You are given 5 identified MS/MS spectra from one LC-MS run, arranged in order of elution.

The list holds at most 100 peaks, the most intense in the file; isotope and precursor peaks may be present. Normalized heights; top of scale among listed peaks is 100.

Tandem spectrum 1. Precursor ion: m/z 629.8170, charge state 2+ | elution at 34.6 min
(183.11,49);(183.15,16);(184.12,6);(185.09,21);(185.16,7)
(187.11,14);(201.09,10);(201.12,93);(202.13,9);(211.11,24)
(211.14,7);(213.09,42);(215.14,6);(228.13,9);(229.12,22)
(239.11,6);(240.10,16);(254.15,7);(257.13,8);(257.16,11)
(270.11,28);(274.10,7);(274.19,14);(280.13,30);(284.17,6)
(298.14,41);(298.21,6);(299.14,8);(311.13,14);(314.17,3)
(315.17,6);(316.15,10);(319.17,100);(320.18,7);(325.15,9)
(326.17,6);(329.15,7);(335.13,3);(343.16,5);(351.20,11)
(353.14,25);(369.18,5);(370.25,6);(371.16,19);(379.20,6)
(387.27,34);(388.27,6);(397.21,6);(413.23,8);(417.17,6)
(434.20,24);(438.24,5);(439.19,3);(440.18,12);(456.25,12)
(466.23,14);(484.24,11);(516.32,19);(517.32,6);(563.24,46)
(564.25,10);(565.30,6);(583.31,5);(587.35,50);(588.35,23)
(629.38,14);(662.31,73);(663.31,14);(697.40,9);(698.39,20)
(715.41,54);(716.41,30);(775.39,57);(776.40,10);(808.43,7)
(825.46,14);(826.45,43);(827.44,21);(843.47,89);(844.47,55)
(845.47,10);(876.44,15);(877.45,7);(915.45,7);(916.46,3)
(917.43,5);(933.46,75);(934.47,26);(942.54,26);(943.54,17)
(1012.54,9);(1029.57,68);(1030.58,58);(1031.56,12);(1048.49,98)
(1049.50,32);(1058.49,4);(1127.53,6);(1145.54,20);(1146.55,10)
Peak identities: 183.15 is a2, 211.14 is b2, 270.11 is int PDG, 274.10 is int DGT, 319.17 is y3, 320.18 is y3 13C, 326.17 is b3, 371.16 is int PDGT, 379.20 is y7-H2O++, 417.17 is y4-NH3, 434.20 is y4, 456.25 is a5, 466.23 is b5-H2O, 484.24 is b5, 563.24 is y5, 564.25 is y5 13C, 583.31 is int PDGTLV, 662.31 is y6, 663.31 is y6 13C, 775.39 is y7, 776.40 is y7 13C, 876.44 is y8, 877.45 is y8 13C, 915.45 is y9-H2O, 916.46 is y9-H2O 13C, 933.46 is y9, 934.47 is y9 13C, 1048.49 is y10, 1049.50 is y10 13C, 1127.53 is y11-H2O, 1145.54 is y11, 1146.55 is y11 13C
Putative peptide: LPDGTLVEDGSR (0.99)
PTMs: none
Intensity explained: 37%
Order taken from the database: G10-R12
Likely interfering peptide: EVSVQQAEIVR/2 at m/z 629.34, with 229.12 is b2, 274.19 is y2, 316.15 is b3, 387.27 is y3, 516.32 is y4, 587.35 is y5, 715.41 is y6, 843.47 is y7, 942.54 is y8, 1029.57 is y9

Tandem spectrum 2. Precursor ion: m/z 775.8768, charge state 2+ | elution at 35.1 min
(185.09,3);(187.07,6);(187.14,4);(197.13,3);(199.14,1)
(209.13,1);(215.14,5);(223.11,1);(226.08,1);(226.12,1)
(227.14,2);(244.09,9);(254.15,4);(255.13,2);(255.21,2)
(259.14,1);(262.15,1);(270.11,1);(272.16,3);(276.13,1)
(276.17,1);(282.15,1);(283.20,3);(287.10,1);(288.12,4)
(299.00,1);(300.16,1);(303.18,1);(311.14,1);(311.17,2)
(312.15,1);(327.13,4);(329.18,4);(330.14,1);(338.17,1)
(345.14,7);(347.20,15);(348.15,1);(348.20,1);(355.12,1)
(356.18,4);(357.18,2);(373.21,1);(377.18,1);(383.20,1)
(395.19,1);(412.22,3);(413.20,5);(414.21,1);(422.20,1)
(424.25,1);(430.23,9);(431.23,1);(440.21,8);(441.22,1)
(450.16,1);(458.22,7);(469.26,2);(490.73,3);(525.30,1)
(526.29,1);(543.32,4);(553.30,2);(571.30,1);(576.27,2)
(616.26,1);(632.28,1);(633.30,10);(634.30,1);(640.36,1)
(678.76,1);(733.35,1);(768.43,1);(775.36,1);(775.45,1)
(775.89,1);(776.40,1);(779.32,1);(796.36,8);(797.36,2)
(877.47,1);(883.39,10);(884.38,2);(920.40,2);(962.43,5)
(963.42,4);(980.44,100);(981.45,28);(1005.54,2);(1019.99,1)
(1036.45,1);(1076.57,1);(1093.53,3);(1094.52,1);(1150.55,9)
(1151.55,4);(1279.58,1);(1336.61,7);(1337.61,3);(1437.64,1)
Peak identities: 185.09 is int PS, 187.07 is int GE, 187.14 is a2, 197.13 is b2-H2O, 215.14 is b2, 226.08 is int GEG-H2O, 244.09 is int GEG, 254.15 is b3-H2O, 259.14 is y2-NH3, 270.11 is int TGE-H2O, 272.16 is b3, 276.17 is y2, 282.15 is int EGL-H2O, 287.10 is int GGGD, 288.12 is int TGE, 300.16 is int EGL, 330.14 is int PSY-H2O, 345.14 is int TGEG, 347.20 is y3, 348.15 is int PSY, 357.18 is int GEGL, 383.20 is b4-H2O, 430.23 is a5, 431.23 is a5 13C, 440.21 is b5-H2O, 441.22 is b5-H2O 13C, 458.22 is b5, 490.73 is y10++, 553.30 is b6-H2O, 576.27 is y6, 616.26 is y7-NH3, 633.30 is y7, 634.30 is y7 13C, 796.36 is y8, 797.36 is y8 13C, 883.39 is y9, 962.43 is y10-H2O, 963.42 is y10-NH3, 980.44 is y10, 981.45 is y10 13C, 1093.53 is y11, 1150.55 is y12, 1151.55 is y12 13C, 1279.58 is y13, 1336.61 is y14, 1337.61 is y14 13C
Putative peptide: ITGEGLPSYGGGDATR (0.99)
PTMs: none
Intensity explained: 81%
Order taken from the database: I1-T2, G11-D13, T15-R16

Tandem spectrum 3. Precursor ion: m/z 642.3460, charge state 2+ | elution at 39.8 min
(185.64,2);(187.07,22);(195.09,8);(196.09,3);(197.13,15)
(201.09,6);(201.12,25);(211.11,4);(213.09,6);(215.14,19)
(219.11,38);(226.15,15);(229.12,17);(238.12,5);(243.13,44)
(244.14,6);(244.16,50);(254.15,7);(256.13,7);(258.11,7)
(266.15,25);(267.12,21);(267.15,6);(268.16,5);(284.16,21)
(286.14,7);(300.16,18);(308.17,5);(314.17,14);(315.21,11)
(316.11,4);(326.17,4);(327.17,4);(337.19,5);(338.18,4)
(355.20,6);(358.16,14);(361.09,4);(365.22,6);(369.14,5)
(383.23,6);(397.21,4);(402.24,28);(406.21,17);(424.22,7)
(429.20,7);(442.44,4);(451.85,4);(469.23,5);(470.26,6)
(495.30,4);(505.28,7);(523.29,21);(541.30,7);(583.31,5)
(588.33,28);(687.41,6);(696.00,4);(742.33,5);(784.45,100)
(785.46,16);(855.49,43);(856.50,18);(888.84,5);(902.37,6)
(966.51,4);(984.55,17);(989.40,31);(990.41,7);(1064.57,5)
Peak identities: 187.07 is b2, 226.15 is y2-H2O, 238.12 is int SAP-H2O, 244.16 is y2, 256.13 is int SAP, 266.15 is int PVS-H2O, 267.15 is int PVS-H2O 13C, 268.16 is int APV, 284.16 is int PVS, 300.16 is b3, 314.17 is int LEA, 315.21 is y3, 355.20 is int APVS, 358.16 is int DLE, 383.23 is int PVSV, 397.21 is int EAPV, 402.24 is y4, 429.20 is b4, 470.26 is int PVSVS, 541.30 is int PVSVSA, 588.33 is y6, 687.41 is y7, 784.45 is y8, 785.46 is y8 13C, 855.49 is y9, 856.50 is y9 13C, 966.51 is y10-H2O, 984.55 is y10
Putative peptide: ADLEAPVSVSAPK (0.99)
PTMs: none
Intensity explained: 55%
Order taken from the database: A1-D2, S8-V9, P12-K13

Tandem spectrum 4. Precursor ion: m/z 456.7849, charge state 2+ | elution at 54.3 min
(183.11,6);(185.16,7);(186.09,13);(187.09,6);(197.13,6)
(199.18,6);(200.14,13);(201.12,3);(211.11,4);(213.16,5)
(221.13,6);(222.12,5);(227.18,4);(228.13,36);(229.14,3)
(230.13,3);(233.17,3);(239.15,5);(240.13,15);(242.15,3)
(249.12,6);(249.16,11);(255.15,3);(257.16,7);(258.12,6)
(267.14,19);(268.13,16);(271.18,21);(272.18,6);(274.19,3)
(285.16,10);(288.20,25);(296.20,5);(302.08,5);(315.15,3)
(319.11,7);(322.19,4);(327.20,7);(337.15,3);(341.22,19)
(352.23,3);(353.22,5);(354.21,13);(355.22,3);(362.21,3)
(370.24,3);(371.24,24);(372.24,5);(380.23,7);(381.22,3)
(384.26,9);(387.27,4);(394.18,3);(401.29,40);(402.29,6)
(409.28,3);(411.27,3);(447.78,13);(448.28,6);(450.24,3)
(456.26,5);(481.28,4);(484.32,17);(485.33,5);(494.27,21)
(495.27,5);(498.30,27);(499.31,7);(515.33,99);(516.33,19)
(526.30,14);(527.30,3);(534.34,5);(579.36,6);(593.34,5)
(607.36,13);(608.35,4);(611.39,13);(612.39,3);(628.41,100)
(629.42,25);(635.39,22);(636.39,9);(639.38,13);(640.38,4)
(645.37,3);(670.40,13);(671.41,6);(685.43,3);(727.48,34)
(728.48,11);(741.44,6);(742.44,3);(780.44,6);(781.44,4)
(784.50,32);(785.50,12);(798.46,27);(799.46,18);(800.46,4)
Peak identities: 185.16 is int VL-CO, 186.09 is b2, 199.18 is int LL-CO, 200.14 is int LN-CO, 213.16 is int VL, 227.18 is int LL, 228.13 is int LN, 229.14 is int LN 13C, 257.16 is a3, 267.14 is b3-H2O, 268.13 is b3-NH3, 271.18 is y2-NH3, 272.18 is y2-NH3 13C, 285.16 is b3, 288.20 is y2, 327.20 is int VLN, 341.22 is int LNL, 380.23 is b4-H2O, 381.22 is b4-NH3, 384.26 is y3-NH3, 401.29 is y3, 402.29 is y3 13C, 447.78 is p-H2O++, 448.28 is p-H2O++ 13C, 494.27 is b5-H2O, 498.30 is y4-NH3, 499.31 is y4-NH3 13C, 515.33 is y4, 516.33 is y4 13C, 607.36 is b6-H2O, 611.39 is y5-NH3, 612.39 is y5-NH3 13C, 628.41 is y5, 629.42 is y5 13C, 727.48 is y6, 728.48 is y6 13C, 784.50 is y7, 785.50 is y7 13C
Putative peptide: QGVLNLLR (0.99)
PTMs: none
Intensity explained: 64%
Order taken from the database: L7-R8

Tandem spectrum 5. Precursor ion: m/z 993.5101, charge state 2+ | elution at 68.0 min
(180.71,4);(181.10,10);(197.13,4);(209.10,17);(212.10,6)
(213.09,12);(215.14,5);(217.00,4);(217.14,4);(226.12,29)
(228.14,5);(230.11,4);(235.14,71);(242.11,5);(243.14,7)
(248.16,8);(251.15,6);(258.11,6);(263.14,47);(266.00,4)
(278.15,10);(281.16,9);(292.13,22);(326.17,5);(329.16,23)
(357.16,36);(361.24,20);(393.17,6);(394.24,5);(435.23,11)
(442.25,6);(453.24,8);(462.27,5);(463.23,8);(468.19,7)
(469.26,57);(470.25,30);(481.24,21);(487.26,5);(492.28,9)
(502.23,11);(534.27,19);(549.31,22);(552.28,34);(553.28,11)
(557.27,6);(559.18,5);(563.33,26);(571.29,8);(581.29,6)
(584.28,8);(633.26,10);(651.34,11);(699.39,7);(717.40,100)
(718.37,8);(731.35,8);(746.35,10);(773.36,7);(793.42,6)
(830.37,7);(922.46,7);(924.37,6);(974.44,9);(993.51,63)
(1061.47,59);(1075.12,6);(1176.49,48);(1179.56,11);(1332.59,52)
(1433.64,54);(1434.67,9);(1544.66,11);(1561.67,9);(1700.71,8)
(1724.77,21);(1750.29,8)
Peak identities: 213.09 is b2-H2O, 278.15 is y2, 326.17 is b3-H2O, 453.24 is a4, 462.27 is y4, 463.23 is b4-H2O, 481.24 is b4, 534.27 is b5-H2O, 552.28 is b5, 553.28 is b5 13C, 563.33 is y5, 651.34 is b6, 793.42 is b8, 922.46 is b9, 1179.56 is b11
Putative peptide: ETLHAVAAEQEMITALMK (0.99)
PTMs: none
Intensity explained: 15%
Order taken from the database: E1-H4, Q10-E11, M12-I13, A15-L16, M17-K18
Likely interfering peptide: YVYQTGVDSNEFDFFR/2 at m/z 993.95, with 263.14 is b2, 469.26 is y3, 584.28 is y4, 731.35 is y5, 974.44 is y7, 1061.47 is y8, 1176.49 is y9, 1332.59 is y11, 1433.64 is y12

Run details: Sample source (organism): Leishmania mexicana MHOM/GT/2001/U1103. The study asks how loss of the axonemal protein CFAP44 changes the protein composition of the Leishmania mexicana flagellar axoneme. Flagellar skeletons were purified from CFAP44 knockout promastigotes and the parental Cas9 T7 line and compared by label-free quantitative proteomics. Promastigotes extracted with 1% octylglucoside, then 1M NaCl; flagellar skeletons purified by sucrose gradient centrifugation; FASP tryptic digestion; LC-MS/MS on Q Exactive; label-free quantitation (SINQ). Experimental condition: strain: MHOM/GT/2001/U1103 Cas9 T7; material: flagellar skeletons (axonemes) of promastigotes; genotype: parental (Cas9 T7); extract: detergent- and salt-insoluble flagellar skeleton fraction. Digestion was done with trypsin. The instrument in this experiment was Q Exactive; ions were fragmented by HCD.